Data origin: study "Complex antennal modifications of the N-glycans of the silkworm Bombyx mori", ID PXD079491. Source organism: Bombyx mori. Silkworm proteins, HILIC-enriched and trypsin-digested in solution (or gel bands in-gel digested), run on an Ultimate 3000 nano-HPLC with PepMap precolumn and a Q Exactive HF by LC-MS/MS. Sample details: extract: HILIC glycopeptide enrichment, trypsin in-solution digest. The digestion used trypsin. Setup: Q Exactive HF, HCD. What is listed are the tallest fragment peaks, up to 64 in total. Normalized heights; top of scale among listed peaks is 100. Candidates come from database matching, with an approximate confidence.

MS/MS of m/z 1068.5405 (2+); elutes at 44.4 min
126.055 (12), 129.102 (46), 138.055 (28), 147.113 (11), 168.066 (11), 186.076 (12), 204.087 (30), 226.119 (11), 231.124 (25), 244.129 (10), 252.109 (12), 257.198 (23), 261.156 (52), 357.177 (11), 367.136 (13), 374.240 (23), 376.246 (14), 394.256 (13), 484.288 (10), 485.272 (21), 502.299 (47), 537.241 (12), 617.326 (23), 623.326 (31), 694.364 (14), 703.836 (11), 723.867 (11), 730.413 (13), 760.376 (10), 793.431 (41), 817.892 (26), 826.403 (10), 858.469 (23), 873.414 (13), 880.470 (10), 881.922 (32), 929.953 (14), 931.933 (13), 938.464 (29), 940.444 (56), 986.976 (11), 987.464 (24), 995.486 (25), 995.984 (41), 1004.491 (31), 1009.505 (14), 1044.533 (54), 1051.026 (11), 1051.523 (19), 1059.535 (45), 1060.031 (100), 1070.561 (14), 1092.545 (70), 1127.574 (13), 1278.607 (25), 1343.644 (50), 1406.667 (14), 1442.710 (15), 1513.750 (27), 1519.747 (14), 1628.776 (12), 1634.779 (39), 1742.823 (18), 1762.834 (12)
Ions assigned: 147.113 is y1; 261.156 is y2; 374.240 is y3; 617.326 is y5; 826.403 is y13^2+; 940.444 is y15^2+; 1004.491 is y16^2+; 485.272 is b4; 1519.747 is b12; 760.376 is b12^2+; 1762.834 is b14; 881.922 is b14^2+; 938.464 is b15^2+; 995.486 is b16^2+; 129.102 is y1-18; 244.129 is y2-17; 1127.574 is y9-18; 1406.667 is y11-17; 703.836 is y11-17^2+; 1634.779 is y13-17; 817.892 is y13-17^2+; 931.933 is y15-17^2+; 995.984 is y16-17^2+; 873.414 is b14-17^2+; 929.953 is b15-17^2+; 986.976 is b16-17^2+; 1059.535 is parent-18^2+; 1060.031 is parent-17^2+; 357.177 is internal ENI
Proposed sequence: QKVEDLMFRNEEENINK, probability 90%
Formula: C90H146N26O32S
Explained intensity: 50%
Observed mass: 2135.066 Da
Residues the ladder does not order: V3-E4, D5-E12, E13-N14